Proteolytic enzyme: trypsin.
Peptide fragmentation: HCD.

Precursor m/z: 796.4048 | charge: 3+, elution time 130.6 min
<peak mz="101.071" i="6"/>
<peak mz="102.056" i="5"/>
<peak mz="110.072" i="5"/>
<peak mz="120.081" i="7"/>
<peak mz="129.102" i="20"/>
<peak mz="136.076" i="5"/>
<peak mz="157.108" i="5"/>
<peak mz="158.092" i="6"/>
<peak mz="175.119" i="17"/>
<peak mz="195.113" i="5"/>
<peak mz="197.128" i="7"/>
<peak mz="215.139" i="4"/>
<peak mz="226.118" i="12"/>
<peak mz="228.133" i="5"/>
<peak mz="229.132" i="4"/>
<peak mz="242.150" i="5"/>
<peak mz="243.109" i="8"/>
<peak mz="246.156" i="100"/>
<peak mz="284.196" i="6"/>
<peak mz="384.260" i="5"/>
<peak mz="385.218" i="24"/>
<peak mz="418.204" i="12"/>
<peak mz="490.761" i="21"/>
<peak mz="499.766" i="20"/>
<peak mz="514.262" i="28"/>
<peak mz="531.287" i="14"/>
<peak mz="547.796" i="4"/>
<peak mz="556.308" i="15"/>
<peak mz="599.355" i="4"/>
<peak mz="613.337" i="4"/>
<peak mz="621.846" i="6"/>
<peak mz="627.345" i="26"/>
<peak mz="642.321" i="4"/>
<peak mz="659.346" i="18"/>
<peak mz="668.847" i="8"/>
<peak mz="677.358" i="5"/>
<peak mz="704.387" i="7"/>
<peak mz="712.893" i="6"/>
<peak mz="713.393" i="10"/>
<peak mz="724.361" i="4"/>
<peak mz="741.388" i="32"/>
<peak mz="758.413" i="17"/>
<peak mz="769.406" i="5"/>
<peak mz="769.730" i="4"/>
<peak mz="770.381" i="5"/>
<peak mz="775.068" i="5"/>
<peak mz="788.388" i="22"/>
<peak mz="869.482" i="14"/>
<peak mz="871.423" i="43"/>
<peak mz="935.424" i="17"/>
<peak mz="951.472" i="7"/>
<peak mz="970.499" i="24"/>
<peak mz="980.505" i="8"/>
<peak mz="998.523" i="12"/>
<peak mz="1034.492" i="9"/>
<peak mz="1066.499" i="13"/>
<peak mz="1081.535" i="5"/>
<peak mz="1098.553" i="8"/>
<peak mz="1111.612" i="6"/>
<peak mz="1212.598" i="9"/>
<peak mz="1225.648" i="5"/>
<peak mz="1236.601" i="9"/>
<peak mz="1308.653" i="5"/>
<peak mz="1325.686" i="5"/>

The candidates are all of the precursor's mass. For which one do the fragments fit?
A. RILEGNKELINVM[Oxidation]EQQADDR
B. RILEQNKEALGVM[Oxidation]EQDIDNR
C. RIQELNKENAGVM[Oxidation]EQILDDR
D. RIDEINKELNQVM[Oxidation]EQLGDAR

It's D: RIDEINKELNQVM[Oxidation]EQLGDAR. b and y ions matched to peaks: 1 for A, 1 for B, 2 for C and 19 for D.

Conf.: almost certain
Assignments:
101.071 → immonium Q
102.056 → immonium E
157.108 → y1-H2O+
158.092 → y1-NH3+
175.119 → y1+
228.133 → int. IN
229.132 → y2-NH3+
242.150 → int. QL
243.109 → int. NQ
246.156 → y2+
385.218 → b3+
418.204 → y4+
490.761 → b8-H2O++
499.766 → b8++
514.262 → b4+
531.287 → y5+
547.796 → b9-NH3++
556.308 → b9++
627.345 → b5+
642.321 → y6-NH3+
659.346 → y6+
668.847 → b11-NH3++
677.358 → b11++
713.393 → a6+
724.361 → b6-NH3+
741.388 → b6+
770.381 → y7-H2O+
775.068 → precursor-CH4SO+++
788.388 → y7+
869.482 → b7+
871.423 → y8-CH4SO+
935.424 → y8+
970.499 → y9-CH4SO+
998.523 → b8+
1034.492 → y9+
1098.553 → y10-CH4SO+
1111.612 → b9+
1212.598 → y11-CH4SO+
1225.648 → b10+
1325.686 → y12-CH4SO+